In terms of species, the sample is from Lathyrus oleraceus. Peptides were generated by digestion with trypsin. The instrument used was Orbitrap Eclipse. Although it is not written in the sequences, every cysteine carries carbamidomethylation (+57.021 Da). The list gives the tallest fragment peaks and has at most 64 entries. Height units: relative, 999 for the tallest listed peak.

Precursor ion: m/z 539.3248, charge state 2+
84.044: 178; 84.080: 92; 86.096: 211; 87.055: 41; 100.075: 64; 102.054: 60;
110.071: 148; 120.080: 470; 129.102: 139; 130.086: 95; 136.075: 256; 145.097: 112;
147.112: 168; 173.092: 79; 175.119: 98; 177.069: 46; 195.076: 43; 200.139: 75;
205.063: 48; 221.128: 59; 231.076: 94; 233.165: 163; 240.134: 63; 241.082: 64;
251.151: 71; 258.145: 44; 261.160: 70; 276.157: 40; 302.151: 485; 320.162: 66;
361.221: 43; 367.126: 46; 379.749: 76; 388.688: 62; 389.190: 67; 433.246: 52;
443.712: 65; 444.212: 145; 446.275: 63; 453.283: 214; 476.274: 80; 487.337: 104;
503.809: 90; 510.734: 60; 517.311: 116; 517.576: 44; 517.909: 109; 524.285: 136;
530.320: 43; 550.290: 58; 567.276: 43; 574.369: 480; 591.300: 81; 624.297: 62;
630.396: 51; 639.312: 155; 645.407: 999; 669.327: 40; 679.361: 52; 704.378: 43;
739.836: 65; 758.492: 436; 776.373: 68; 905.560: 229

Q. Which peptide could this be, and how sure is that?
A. ATFLASAIRK (99%)

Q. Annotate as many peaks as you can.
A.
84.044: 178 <?>; 84.080: 92 <imm. K-NH3>; 86.096: 211 <imm. L/I>; 87.055: 41 <?>; 100.075: 64 <?>; 102.054: 60 <?>;
110.071: 148 <?>; 120.080: 470 <imm. F>; 129.102: 139 <y1-H2O+>; 130.086: 95 <y1-NH3+>; 136.075: 256 <?>; 145.097: 112 <a2+>;
147.112: 168 <y1+>; 173.092: 79 <b2+>; 175.119: 98 <?>; 177.069: 46 <?>; 195.076: 43 <?>; 200.139: 75 <?>;
205.063: 48 <?>; 221.128: 59 <?>; 231.076: 94 <?>; 233.165: 163 <internal FL-CO>; 240.134: 63 <?>; 241.082: 64 <?>;
251.151: 71 <?>; 258.145: 44 <?>; 261.160: 70 <internal FL>; 276.157: 40 <?>; 302.151: 485 <b3-H2O+>; 320.162: 66 <b3+>;
361.221: 43 <?>; 367.126: 46 <?>; 379.749: 76 <y7++>; 388.688: 62 <?>; 389.190: 67 <?>; 433.246: 52 <b4+>;
443.712: 65 <?>; 444.212: 145 <?>; 446.275: 63 <?>; 453.283: 214 <y8++>; 476.274: 80 <?>; 487.337: 104 <y4+>;
503.809: 90 <y9++>; 510.734: 60 <?>; 517.311: 116 <?>; 517.576: 44 <?>; 517.909: 109 <?>; 524.285: 136 <?>;
530.320: 43 <parent-H2O++>; 550.290: 58 <?>; 567.276: 43 <?>; 574.369: 480 <y5+>; 591.300: 81 <?>; 624.297: 62 <?>;
630.396: 51 <?>; 639.312: 155 <?>; 645.407: 999 <y6+>; 669.327: 40 <?>; 679.361: 52 <?>; 704.378: 43 <?>;
739.836: 65 <?>; 758.492: 436 <y7+>; 776.373: 68 <?>; 905.560: 229 <y8+>
Looks chimeric with: M(ox)GYNIDQHDYSVR [z=3] - y1+ 175.119, b2+ 205.063, y3+ 361.221, y4+ 524.285, y5+ 639.312, y6+ 776.373